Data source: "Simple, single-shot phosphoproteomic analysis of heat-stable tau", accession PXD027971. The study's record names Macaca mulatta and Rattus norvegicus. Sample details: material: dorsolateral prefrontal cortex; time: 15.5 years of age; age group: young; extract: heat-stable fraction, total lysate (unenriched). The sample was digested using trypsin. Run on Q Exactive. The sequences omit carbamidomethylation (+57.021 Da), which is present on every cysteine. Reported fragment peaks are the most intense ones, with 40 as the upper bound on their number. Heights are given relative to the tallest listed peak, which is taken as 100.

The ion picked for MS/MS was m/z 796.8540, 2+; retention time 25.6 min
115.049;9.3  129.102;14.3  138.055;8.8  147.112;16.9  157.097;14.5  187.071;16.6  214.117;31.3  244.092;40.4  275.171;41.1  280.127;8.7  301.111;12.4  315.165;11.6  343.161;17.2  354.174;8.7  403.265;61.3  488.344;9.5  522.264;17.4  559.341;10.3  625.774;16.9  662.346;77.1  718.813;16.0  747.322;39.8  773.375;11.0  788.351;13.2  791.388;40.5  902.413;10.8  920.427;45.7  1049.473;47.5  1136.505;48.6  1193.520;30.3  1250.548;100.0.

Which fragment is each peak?
y1 = 147.112 | y3 = 275.171 | y4 = 403.265 | y7 = 662.346 | y8 = 791.388 | y9 = 920.427 | y10 = 1049.473 | y11 = 1136.505 | y12 = 1193.520 | y13 = 1250.548 | y13++ = 625.774 | y15++ = 718.813 | y16++ = 747.322 | b2 = 157.097 | b3 = 214.117 | b4 = 343.161 | y8-H2O = 773.375 | y9-H2O = 902.413 | a2 = 129.102 | a4 = 315.165 | internal GG = 115.049 | internal GE = 187.071 | internal GGE = 244.092 | internal GGEG = 301.111

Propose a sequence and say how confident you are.
VGGEGGSEEEGSDKGAK
Est. probability: 99%
Could also be: none close